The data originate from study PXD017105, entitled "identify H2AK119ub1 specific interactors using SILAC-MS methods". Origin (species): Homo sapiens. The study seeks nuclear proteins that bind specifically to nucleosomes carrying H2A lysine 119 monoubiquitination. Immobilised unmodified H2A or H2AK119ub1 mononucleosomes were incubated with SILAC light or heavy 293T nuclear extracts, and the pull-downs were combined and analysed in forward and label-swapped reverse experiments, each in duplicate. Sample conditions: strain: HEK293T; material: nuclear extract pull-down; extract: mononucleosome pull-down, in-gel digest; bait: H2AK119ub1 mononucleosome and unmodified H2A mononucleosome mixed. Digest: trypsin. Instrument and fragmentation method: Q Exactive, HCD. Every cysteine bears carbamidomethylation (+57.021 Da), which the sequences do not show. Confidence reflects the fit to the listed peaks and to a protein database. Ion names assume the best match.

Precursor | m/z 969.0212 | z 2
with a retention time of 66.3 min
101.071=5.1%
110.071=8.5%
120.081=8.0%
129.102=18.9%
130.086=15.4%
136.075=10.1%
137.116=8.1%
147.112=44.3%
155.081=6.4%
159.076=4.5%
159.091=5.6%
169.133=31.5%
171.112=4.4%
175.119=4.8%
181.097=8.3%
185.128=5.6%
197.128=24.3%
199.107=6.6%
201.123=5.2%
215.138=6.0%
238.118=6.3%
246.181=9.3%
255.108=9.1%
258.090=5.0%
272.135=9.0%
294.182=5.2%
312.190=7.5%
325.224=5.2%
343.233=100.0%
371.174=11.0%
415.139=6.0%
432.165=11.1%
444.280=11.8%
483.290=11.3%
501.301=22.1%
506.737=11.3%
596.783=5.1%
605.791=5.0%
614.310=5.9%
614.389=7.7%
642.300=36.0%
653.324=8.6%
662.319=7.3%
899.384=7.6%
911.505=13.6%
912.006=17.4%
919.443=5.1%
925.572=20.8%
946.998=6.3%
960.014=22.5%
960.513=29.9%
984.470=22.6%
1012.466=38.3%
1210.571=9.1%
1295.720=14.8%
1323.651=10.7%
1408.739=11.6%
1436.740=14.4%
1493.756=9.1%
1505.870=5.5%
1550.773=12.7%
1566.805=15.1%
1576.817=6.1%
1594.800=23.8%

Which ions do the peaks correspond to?
y1: 147.112
y2: 246.181
y3: 343.233
y4: 444.280
y5: 501.301
y6: 614.389
y9: 925.572
y14: 1505.870
y16^2: 911.505
b2: 272.135
b3: 432.165
b5: 642.300
b7: 899.384
b8: 1012.466
b8^2: 506.737
b10: 1210.571
b10^2: 605.791
b11: 1323.651
b12: 1436.740
b13: 1493.756
b14: 1594.800
y1-H2O: 129.102
y1-NH3: 130.086
y3-H2O: 325.224
y5-H2O: 483.290
b2-NH3: 255.108
b3-NH3: 415.139
b10-H2O^2: 596.783
b11-H2O^2: 653.324
a5: 614.310
a8: 984.470
a12: 1408.739
a14: 1566.805
parent-H2O^2: 960.014
parent-NH3^2: 960.513
int GT: 159.076
int PV-CO: 169.133
int IG: 171.112
int PT-H2O: 181.097
int PV: 197.128
int PT: 199.107
int TL: 215.138
int CP: 258.090
int IPT-H2O: 294.182
int IPT: 312.190
int CPL: 371.174
y16^2 iso1: 912.006

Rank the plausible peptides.
#1 DRCPLPCIPTLIGTPVK [0.99]

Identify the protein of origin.
Rac GTPase-activating protein 1 (RACGAP1, Q9H0H5), residues 329 to 345.

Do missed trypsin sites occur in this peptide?
After R2; 1 in total.